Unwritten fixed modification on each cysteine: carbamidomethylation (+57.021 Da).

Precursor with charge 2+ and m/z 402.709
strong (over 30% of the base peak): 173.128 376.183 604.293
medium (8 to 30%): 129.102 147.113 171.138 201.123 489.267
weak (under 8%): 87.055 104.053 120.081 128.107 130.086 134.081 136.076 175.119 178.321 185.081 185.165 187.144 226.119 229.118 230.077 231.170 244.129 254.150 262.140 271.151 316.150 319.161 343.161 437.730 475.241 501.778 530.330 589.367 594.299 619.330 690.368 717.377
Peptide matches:
  SLDIGGDK [very high, 99%]
PTMs: none
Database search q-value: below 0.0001
Observed mass: 803.403 Da
Order taken from the database: none
Interpreted peaks: 147.113 [y1], 262.140 [y2], 319.161 [y3], 376.183 [y4], 489.267 [y5], 604.293 [y6], 717.377 [y7], 201.123 [b2], 316.150 [b3], 129.102 [y1-H2O], 130.086 [y1-NH3], 244.129 [y2-H2O], 173.128 [a2], 229.118 [int LD], 230.077 [int GGD], 343.161 [int DIGG]

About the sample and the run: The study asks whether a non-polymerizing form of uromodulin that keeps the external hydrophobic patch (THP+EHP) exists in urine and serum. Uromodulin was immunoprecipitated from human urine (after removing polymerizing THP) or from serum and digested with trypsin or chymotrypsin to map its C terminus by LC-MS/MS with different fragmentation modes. Sample details: organism: Homo sapiens; method: Orbitrap Fusion Lumos, trypsin digest, EThcD. Proteins were cut into peptides with trypsin. Acquired with HCD fragmentation.